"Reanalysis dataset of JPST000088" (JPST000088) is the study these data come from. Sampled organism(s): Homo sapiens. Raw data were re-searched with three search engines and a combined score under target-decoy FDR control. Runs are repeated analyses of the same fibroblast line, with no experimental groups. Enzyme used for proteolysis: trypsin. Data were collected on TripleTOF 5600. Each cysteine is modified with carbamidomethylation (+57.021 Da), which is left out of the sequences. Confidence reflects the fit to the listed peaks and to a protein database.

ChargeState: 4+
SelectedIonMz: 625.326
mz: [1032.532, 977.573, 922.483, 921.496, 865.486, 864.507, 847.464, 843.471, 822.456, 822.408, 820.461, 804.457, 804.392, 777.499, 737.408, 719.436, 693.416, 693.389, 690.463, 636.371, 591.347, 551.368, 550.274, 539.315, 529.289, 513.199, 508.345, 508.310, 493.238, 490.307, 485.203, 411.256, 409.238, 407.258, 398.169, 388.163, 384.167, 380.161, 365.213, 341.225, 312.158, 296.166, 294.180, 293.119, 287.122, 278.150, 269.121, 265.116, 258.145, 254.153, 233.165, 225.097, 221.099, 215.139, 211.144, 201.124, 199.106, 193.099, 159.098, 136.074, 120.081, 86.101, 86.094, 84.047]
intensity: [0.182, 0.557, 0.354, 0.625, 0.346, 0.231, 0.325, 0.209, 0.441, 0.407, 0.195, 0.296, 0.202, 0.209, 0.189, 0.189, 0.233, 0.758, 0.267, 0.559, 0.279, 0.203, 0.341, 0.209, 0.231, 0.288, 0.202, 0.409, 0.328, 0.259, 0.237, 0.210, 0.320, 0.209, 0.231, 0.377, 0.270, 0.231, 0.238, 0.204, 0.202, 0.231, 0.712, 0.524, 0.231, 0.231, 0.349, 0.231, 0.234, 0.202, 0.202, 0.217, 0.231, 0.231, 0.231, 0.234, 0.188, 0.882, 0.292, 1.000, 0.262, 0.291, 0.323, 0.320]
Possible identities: {"GYYEVTPPTLVQTQVEGGATLFK": "probable, 90%"}
Elemental formula: C115H176N26O36 | Theoretical neutral mass: 2497.2741 Da | Intensity explained: 36% | Bond coverage: 7 of 22 | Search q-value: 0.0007 | Source protein: Asparagine--tRNA ligase, cytoplasmic (NARS1, O43776) | Position in protein: 264-286
Ions assigned:
86.094	imm. L/I
120.081	imm. F
136.074	imm. Y
193.099	a2
294.180	y2
407.258	y3
411.256	int PTLV
485.203	a4
490.307	y4-H2O
508.310	y4
513.199	b4
539.315	int PTLVQ
636.371	y6
693.389	y7
737.408	y14-NH3²⁺
921.496	y9
1032.532	y10-NH3